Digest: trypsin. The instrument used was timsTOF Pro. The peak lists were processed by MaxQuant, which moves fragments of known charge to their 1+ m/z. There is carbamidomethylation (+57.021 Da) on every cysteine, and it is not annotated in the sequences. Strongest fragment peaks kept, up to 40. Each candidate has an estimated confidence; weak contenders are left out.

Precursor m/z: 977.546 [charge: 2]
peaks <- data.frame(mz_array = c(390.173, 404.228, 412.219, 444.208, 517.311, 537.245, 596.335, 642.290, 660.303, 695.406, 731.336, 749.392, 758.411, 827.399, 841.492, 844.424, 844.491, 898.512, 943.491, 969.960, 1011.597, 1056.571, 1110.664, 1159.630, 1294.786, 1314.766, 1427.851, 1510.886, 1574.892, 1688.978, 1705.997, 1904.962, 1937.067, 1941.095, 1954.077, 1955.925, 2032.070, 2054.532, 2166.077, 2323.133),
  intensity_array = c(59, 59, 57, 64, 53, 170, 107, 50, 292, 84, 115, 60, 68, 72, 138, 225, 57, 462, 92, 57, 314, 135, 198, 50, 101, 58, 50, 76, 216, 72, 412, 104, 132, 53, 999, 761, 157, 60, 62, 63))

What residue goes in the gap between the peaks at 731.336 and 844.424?
gap=113.088; residue=leucine or isoleucine (L/I); residue mass=113.084

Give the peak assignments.
y3 = 404.228; y4 = 517.311; y7 = 841.492; y8 = 898.512; y9 = 1011.597; y10 = 1110.664; y12 = 1294.786; y16 = 1705.997; b6 = 660.303; b7 = 731.336; b8 = 844.424; b9 = 943.491; b10 = 1056.571; y16-NH3 = 1688.978; y16-H2O++ = 844.491; b6-H2O = 642.290; b8-NH3 = 827.399; p = 1954.077; internal PSNI = 412.219; internal PSNIAI = 596.335

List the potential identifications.
M[Oxidation]TPSNIAIVLGPNLLWAK
Reliability: confident

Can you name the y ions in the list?
y3, y4, y7, y8, y9, y10, y12 and y16.

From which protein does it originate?
Rho GTPase-activating protein 17 (Arhgap17, Q3UIA2), residues 394 to 411.

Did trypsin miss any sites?
No missed sites.

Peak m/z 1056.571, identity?
The ion b10 gives the peak at m/z 1056.571; it corresponds to the first 10 residues (MTPSNIAIVL), charge 1+.